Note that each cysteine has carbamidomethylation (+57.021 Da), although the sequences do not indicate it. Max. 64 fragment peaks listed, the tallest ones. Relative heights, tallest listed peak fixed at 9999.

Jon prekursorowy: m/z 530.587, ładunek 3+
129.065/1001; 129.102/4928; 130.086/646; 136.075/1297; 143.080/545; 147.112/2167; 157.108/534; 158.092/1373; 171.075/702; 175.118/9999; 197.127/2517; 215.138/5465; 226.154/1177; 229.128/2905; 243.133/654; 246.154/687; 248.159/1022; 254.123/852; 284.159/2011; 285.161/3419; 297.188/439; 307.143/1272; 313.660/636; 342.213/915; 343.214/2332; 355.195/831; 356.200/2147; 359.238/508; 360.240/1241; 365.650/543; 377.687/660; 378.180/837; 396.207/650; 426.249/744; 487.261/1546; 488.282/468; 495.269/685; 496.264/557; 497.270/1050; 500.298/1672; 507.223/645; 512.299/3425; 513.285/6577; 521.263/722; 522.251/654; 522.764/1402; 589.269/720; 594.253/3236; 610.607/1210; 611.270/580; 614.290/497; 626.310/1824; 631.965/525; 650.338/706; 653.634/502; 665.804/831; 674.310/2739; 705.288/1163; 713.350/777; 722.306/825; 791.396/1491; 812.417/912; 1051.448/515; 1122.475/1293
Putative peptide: EIPKAEAEQSEACK, probability 0.99
Intensity explained: 32%
From protein: PX domain-containing protein (snx-6, D9PTP5)
Location: 408-421
Protein's organism: Caenorhabditis elegans
Order not shown by the fragments: E1-I2, P3-K4, E6-E8
Explained peaks:
  215.138 a2
  129.102 y1-H2O
  594.253 y5
  674.310 y12 2+
  147.112 y1
  626.310 internal-PKAEAE
  1122.475 y10
  307.143 y2
  705.288 y6-NH3
  497.270 internal-PKAEA
  378.180 y3
  665.804 y12-NH3 2+
  722.306 y6
  650.338 b6-H2O
  243.133 b2
  130.086 y1-NH3
  507.223 y4
  1051.448 y9

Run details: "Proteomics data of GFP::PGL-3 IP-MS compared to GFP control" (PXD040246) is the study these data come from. Origin (species): Caenorhabditis elegans. Sample details: material: embryos; treatment: heat stress (26 °C); extract: GFP-Trap immunoprecipitation. Digestion of the proteins employed trypsin. MS/MS on Orbitrap Exploris 480, fragmentation by HCD.